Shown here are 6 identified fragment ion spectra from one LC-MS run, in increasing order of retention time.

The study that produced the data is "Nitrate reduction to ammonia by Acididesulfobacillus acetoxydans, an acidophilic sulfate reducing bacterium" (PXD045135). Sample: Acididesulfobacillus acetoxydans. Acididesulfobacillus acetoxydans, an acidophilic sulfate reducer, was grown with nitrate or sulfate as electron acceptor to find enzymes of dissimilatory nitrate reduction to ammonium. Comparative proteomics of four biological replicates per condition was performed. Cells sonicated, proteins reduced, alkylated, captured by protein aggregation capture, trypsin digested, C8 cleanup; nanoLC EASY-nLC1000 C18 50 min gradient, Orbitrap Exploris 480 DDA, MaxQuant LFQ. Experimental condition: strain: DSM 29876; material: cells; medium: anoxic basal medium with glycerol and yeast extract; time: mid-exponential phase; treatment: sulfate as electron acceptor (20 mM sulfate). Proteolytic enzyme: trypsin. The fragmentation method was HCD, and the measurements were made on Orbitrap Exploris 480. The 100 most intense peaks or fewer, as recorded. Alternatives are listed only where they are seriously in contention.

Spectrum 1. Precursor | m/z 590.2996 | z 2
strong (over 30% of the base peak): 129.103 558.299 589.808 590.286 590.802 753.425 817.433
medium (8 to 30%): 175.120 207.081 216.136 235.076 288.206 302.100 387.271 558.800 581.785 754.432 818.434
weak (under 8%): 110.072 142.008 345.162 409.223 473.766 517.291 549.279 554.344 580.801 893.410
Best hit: M(ox)SKPAM(ox)DVLR (very strong, 99%)
Chemical formula: C48H86N14O16S2; Backbone bonds with an ion: 5 of 9; Protein match: RNA polymerase sigma factor 54 interaction domain protein (DEACI_0791, A0A8S0X6T4)
Identified fragments: {"175.120": "y1", "288.206": "y2", "387.271": "y3", "817.433": "y7", "409.223": "y7(2+)", "235.076": "b2", "345.162": "b3-H2O", "207.081": "a2", "558.299": "precursor-CH4SO(2+)", "581.785": "precursor-NH3(2+)", "558.800": "precursor-CH4SO(2+) isotope", "818.434": "y7 isotope"}

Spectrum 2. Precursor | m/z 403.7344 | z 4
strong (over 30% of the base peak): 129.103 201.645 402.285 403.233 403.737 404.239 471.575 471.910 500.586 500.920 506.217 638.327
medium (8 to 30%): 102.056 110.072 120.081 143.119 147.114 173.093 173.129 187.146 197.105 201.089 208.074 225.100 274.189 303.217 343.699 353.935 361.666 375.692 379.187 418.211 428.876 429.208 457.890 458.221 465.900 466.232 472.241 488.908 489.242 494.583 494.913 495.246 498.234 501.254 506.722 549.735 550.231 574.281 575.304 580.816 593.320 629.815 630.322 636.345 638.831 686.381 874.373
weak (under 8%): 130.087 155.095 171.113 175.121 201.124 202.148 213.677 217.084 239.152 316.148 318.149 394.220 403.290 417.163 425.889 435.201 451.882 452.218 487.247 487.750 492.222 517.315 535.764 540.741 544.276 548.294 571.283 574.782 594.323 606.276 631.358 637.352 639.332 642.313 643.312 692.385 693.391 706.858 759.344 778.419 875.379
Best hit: LKVLANADTPKDAQK (strong, 90%)
Chemical formula: C70H122N20O23; Backbone bonds with an ion: 6 of 14; Protein match: Pyruvate, phosphate dikinase (DEACI_1288, A0A8S0X7P4)
Identified fragments: {"147.114": "y1", "686.381": "y6", "343.699": "y6(2+)", "394.220": "y7(2+)", "487.247": "y9(2+)", "544.276": "y10(2+)", "636.345": "y12(2+)", "129.103": "y1-H2O", "130.087": "y1-NH3", "535.764": "y10-NH3(2+)", "571.283": "y11-NH3(2+)", "487.750": "y9(2+) isotope"}

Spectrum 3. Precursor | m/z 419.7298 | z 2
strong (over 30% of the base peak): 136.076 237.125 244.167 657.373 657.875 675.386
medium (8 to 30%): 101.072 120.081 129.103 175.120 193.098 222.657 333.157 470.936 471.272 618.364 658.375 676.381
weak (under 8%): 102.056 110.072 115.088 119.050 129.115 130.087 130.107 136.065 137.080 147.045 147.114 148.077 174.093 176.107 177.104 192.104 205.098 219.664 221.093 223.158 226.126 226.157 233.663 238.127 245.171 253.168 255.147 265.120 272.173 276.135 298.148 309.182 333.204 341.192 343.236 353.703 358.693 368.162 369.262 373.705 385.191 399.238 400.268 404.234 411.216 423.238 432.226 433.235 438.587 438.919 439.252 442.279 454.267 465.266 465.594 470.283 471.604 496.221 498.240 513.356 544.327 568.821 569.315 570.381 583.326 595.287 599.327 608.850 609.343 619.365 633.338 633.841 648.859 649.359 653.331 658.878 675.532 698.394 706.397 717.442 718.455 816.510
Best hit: YGFQVPK (very strong, 99%)
Chemical formula: C41H59N9O10; Backbone bonds with an ion: 6 of 6; Protein match: Large ribosomal subunit protein uL4 (rplD, A0A8S0WEH9)
Identified fragments: {"147.114": "y1", "244.167": "y2", "343.236": "y3", "618.364": "y5", "675.386": "y6", "221.093": "b2", "368.162": "b3", "496.221": "b4", "595.287": "b5", "129.103": "y1-H2O", "130.087": "y1-NH3", "226.157": "y2-H2O", "454.267": "y4-NH3", "193.098": "a2", "411.216": "precursor-NH3(2+)", "333.157": "internal GFQ", "432.226": "internal GFQV", "101.072": "imm Q", "120.081": "imm F", "136.076": "imm Y", "130.107": "y1-H2O isotope", "137.080": "imm Y isotope", "245.171": "y2 isotope", "619.365": "y5 isotope"}
Probable second peptide in the scan: TYPPERDVFGLKPR, 4+, precursor 419.48. Ions: y1 175.120, b2 265.120, y2 272.173, y3 400.268, y4 513.356, y6 717.442, y7 816.510

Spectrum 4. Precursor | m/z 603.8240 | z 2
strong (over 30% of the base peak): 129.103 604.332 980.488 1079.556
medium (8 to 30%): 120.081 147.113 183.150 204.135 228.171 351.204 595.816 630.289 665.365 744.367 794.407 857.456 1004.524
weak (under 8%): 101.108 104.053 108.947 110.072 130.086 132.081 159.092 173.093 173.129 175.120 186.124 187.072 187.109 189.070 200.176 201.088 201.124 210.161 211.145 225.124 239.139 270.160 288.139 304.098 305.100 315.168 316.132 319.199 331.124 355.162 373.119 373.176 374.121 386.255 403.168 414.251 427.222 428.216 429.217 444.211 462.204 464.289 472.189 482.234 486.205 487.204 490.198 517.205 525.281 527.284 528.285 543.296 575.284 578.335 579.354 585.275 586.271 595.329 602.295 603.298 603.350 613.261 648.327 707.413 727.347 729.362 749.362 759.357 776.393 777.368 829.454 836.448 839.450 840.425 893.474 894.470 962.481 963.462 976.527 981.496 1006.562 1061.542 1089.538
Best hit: EALGEQFIATK (strong, 90%)
Chemical formula: C54H87N13O18; Backbone bonds with an ion: 7 of 10; Protein match: Transcriptional regulator MraZ (mraZ, A0A8S0Y078)
Identified fragments: {"147.113": "y1", "319.199": "y3", "579.354": "y5", "707.413": "y6", "836.448": "y7", "893.474": "y8", "1006.562": "y9", "201.088": "b2", "129.103": "y1-H2O", "130.086": "y1-NH3", "173.093": "a2", "101.108": "imm K", "120.081": "imm F", "894.470": "y8 isotope"}
Probable second peptide in the scan: KVWESNIFGK, 2+, precursor 604.33. Ions: y2 204.135, b2 228.171, y3 351.204, b3 414.251, y4 464.289, b4 543.296, y5 578.335, y6 665.365, b6 744.367, y7 794.407, b7 857.456, y8 980.488, b8 1004.524, b9 1061.542, y9 1079.556

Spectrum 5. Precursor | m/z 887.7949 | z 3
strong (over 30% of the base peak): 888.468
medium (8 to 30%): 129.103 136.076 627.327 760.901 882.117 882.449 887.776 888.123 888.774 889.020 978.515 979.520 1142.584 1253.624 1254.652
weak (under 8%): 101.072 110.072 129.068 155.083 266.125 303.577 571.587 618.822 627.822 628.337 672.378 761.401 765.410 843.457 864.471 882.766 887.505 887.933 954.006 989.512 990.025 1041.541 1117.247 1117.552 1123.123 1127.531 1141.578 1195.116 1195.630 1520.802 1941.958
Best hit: HQLVTWVNYPGLPDNPYHALAQK (strong, 90%)
Chemical formula: C124H181N33O33; Backbone bonds with an ion: 7 of 22; Protein match: O-succinylhomoserine sulfhydrylase (DEACI_1036, A0A8S0VW37)
Identified fragments: {"1041.541": "y9", "1253.624": "y11", "627.327": "y11(2+)", "1520.802": "y14", "760.901": "y14(2+)", "266.125": "b2", "765.410": "b6", "864.471": "b7", "978.515": "b8", "1141.578": "b9", "129.103": "y1-H2O", "882.117": "precursor-NH3(3+)", "155.083": "internal PG", "101.072": "imm Q", "110.072": "imm H", "136.076": "imm Y", "761.401": "y14(2+) isotope", "882.449": "precursor-NH3(3+) isotope", "979.520": "b8 isotope"}

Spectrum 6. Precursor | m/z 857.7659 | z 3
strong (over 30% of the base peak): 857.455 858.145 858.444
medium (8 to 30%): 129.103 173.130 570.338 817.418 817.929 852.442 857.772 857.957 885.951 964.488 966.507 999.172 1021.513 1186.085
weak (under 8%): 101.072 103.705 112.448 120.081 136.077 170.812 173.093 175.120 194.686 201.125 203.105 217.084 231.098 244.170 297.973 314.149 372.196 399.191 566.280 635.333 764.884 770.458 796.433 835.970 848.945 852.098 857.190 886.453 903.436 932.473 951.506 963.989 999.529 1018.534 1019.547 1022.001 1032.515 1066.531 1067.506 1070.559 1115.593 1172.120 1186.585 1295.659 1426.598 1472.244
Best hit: SISELDGVELFSNSDAHSLPNIAR (strong, 90%)
Chemical formula: C110H175N31O40; Backbone bonds with an ion: 8 of 23; Protein match: DNA helicase II (DEACI_2538, A0A8S0WPQ5)
Identified fragments: {"175.120": "y1", "570.338": "y5", "770.458": "y7", "764.884": "y14(2+)", "885.951": "y16(2+)", "963.989": "y18(2+)", "1021.513": "y19(2+)", "1186.085": "y22(2+)", "201.125": "b2", "399.191": "b4-H2O", "173.130": "a2", "852.098": "precursor-NH3(3+)", "857.772": "precursor(3+)", "120.081": "imm F", "886.453": "y16(2+) isotope", "964.488": "y18(2+) isotope", "1186.585": "y22(2+) isotope"}